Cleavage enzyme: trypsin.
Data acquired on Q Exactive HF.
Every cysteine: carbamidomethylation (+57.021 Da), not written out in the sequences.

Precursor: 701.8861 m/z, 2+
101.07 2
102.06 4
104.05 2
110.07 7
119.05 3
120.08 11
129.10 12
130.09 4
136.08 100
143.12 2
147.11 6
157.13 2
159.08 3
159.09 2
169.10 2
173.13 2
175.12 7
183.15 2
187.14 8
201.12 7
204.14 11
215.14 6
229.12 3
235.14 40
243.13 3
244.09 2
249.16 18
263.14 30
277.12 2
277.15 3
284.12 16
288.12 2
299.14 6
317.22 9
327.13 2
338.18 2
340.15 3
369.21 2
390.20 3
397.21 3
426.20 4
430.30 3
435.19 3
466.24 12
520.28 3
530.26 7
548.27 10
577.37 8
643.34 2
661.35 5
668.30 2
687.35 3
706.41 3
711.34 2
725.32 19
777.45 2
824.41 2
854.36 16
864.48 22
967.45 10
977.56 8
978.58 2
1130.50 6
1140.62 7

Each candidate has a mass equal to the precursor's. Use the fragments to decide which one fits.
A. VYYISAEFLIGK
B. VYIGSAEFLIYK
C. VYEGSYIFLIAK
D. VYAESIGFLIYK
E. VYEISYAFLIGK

The peptide is VYYISAEFLIGK (A).

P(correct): 99%
What each peak is: 147.11: y(1), 204.14: y(2), 317.22: y(3), 430.30: y(4), 577.37: y(5), 706.41: y(6), 777.45: y(7), 864.48: y(8), 977.56: y(9), 1140.62: y(10), 263.14: b(2), 426.20: b(3), 129.10: y(1)-H2O, 130.09: y(1)-NH3, 643.34: y(11)-H2O^2+, 235.14: a(2), 159.08: int(SA), 173.13: int(IS-CO), 201.12: int(IS), 249.16: int(YI-CO), 277.12: int(EF), 277.15: int(YI), 288.12: int(SAE), 299.14: int(YY-CO), 327.13: int(YY), 390.20: int(EFL), 435.19: int(SAEF), 102.06: immonium E, 120.08: immonium F, 136.08: immonium Y
Apparently also in the isolation window: EDLGYPADLYLEGSDQYR, charge 3, m/z 701.99; its peaks: 175.12: y(1), 338.18: y(2), 466.24: y(3), 668.30: y(5), 725.32: y(6), 854.36: y(7), 967.45: y(8)